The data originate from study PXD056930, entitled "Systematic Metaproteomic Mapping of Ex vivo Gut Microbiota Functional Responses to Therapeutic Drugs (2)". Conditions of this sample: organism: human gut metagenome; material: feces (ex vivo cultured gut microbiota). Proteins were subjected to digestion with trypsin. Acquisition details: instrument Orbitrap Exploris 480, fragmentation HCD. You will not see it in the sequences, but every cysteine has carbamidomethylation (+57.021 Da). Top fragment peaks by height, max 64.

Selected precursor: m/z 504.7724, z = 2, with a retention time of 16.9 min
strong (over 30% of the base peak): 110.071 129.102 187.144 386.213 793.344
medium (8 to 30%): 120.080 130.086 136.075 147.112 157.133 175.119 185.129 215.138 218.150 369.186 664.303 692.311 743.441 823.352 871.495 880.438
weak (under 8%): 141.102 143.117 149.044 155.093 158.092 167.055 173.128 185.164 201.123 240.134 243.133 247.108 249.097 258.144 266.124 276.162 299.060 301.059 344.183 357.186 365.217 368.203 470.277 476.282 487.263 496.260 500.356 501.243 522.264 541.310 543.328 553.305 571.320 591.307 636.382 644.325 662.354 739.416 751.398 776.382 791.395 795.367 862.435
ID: KEDTGLFAK
P(correct): 0.99
Mods: none; Molecular formula: C45H73N11O15; Precursor error: +1.5 ppm; Neutral mass: 1007.530 Da
Ions assigned:
- 147.112: y1
- 218.150: y2
- 365.217: y3
- 751.398: y7
- 880.438: y8
- 258.144: b2
- 266.124: b5++
- 644.325: b6
- 791.395: b7
- 862.435: b8
- 129.102: y1-H2O
- 130.086: y1-NH3
- 201.123: y2-NH3
- 240.134: b2-H2O
- 496.260: precursor-NH3++
- 120.080: immonium F
Probable co-eluting peptide: RAEITPANADTVTR (3+, m/z 505.60): y1 175.119, b3 357.186, y4 476.282, b5 571.320, y5 591.307